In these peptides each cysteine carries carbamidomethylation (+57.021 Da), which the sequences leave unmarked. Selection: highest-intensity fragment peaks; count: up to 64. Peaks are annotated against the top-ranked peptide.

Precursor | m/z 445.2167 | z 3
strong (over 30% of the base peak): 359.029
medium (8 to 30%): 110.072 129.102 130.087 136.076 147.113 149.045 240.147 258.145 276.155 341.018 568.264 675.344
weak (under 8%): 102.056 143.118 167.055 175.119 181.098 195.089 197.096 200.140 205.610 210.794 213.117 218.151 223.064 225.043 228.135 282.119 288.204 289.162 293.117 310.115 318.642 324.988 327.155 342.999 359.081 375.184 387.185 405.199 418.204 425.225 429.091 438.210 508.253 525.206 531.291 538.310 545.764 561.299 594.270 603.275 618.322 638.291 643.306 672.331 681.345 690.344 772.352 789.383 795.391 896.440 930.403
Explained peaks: y1 = 147.113, y2 = 276.155, y3 = 405.199, y4 = 568.264, y5 = 681.345, y6 = 795.391, y7 = 896.440, y9^2 = 545.764, y10^2 = 603.275, b4 = 438.210, b6^2 = 327.155, b10^2 = 594.270, y1-H2O = 129.102, y1-NH3 = 130.087, y2-H2O = 258.145, y3-H2O = 387.185, y8-H2O^2 = 508.253, b6-NH3^2 = 318.642, b7-NH3^2 = 375.184, internal DGH = 310.115, imm. E = 102.056, imm. H = 110.072, imm. Y = 136.076
Best hit: KDGHTNLYEEK (almost certain)
Intensity explained: 39%
Bonds covered: 9 of 10
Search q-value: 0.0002
Protein: Nitroreductase-family protein (CD630_11250, Q18AY4)
Protein's organism: Clostridioides difficile
Precursor neutral mass: 1332.628 Da
Residues the ladder does not order: G3-H4

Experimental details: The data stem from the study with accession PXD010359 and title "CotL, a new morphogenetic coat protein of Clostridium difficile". Organism of origin: Clostridioides difficile 630. The sample: strain: 630; material: spores; extract: total spore proteins, urea 8 M. Proteolysis was carried out with trypsin. Instrument: Q Exactive HF, HCD.